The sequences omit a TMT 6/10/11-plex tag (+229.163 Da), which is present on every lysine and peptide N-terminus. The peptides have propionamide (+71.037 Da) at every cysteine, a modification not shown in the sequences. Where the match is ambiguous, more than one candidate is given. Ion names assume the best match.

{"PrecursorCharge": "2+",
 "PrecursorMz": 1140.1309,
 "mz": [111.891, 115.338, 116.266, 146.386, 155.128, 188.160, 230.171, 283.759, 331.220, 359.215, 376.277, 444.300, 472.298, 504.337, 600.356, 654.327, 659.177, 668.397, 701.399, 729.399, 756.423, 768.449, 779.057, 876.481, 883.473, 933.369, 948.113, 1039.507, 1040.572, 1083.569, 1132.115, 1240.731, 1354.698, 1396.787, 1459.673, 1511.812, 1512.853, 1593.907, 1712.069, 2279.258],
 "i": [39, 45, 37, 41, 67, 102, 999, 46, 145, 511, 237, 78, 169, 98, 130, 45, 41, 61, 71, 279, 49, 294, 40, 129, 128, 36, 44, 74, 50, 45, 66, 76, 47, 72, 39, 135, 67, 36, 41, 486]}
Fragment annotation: [(376.28, "y1"), (504.34, "y2"), (768.45, "y4"), (883.47, "y5"), (1240.73, "y6"), (359.22, "b1"), (472.30, "b2"), (600.36, "b3"), (729.40, "b4"), (1396.79, "b7"), (1511.81, "b8"), (331.22, "a1"), (444.30, "a2"), (2279.26, "p"), (668.40, "int FYK"), (230.17, "whole tag")]
Top candidate: ELQEFYKDTYQK, firm
Modifications: only the fixed ones
Molecular formula: C97[13C]12H166N19[15N]3O30
Theoretical neutral mass: 2278.2454 Da
Intensity explained: 75%
Source protein: CD9 antigen (Cd9, P40240)
Protein positions: 118-129
Order not shown by the fragments: F5-Y6, T9-Y10

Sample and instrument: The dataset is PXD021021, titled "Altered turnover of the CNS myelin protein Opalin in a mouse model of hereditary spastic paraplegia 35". Organism of origin: Mus musculus. The study asks how loss of fatty acid 2-hydroxylase (FA2H), the cause of spastic paraplegia 35, changes the protein make-up of central nervous system myelin. Brain myelin from wild-type and FA2H knockout mice aged 6, 13 and 17 months was compared by TMT-labelled quantitative proteomics. The sample: material: brain myelin; mixed conditions: wild type and FA2H knockout at 6, 13 and 17 months. The sample was digested using trypsin. Instrument for these spectra: LTQ Orbitrap Velos. The peak lists were processed by MaxQuant, which moves fragments of known charge to their 1+ m/z.